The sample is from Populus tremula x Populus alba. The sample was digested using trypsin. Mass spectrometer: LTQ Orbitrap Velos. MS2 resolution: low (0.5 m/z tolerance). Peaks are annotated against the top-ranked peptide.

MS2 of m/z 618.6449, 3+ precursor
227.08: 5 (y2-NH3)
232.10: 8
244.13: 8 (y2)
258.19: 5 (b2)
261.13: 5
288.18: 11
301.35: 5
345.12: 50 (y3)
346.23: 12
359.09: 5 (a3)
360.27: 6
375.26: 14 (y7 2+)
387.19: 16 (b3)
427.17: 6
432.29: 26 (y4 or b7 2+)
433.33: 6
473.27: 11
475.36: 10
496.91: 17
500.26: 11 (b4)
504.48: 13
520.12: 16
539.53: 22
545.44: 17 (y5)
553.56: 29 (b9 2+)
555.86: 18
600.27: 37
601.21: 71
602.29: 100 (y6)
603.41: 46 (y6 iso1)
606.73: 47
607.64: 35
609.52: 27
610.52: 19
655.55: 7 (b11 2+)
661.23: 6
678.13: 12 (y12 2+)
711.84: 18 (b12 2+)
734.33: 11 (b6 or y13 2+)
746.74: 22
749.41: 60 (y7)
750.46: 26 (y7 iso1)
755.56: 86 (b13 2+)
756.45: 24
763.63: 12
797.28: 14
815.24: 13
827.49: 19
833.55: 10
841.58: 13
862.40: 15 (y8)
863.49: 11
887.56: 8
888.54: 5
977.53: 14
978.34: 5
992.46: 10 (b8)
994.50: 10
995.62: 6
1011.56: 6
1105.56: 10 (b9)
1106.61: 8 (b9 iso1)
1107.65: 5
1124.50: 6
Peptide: KEELSM(ox)EEIFGLSTPK
Assignment confidence: 99%
Runners-up: -
Monoisotopic mass: 1852.9128 Da | Error: +0.0 ppm | Share of listed intensity explained: 49% | Bonds covered: 10 of 15 | Order not shown by the fragments: K1-E2, S5-E8, P15-K16